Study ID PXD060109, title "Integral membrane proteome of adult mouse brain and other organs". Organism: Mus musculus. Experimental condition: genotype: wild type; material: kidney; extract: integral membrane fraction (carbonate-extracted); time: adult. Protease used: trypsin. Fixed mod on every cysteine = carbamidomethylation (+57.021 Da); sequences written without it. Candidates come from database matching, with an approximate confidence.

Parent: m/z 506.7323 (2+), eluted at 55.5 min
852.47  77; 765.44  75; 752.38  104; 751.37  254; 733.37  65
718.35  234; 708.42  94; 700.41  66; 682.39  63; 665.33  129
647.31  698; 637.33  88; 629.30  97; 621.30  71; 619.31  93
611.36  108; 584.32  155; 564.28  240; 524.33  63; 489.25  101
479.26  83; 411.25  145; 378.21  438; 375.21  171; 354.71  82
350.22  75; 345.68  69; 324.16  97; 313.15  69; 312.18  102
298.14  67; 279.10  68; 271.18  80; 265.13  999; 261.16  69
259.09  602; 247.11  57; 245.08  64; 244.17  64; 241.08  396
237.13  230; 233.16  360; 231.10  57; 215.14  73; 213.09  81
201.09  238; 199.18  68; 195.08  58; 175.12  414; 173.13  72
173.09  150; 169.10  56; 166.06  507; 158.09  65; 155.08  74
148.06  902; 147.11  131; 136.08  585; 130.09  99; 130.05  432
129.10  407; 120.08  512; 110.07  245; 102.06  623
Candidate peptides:
#1 [Formyl]-HVLEGTAEE | probable, 90%
Modified residues: formylation on the N-terminus
Error: -0.8 ppm
Bonds covered: 6 of 8
Protein: V-type proton ATPase 116 kDa subunit a 4 (Atp6v0a4, Q920R6)
Location: 825-833
Species: Mus musculus
Annotation:
* 102.06 = immonium E
* 110.07 = immonium H
* 130.05 = y1-H2O
* 148.06 = y1
* 155.08 = TA-H2O internal
* 166.06 = b1
* 173.09 = TA internal
* 201.09 = AE internal
* 237.13 = a2
* 259.09 = y2-H2O
* 265.13 = b2
* 324.16 = b6-H2O^2
* 350.22 = a3
* 378.21 = b3
* 564.28 = b5
* 637.33 = a6
* 647.31 = b6-H2O
* 665.33 = b6
* 718.35 = b7-H2O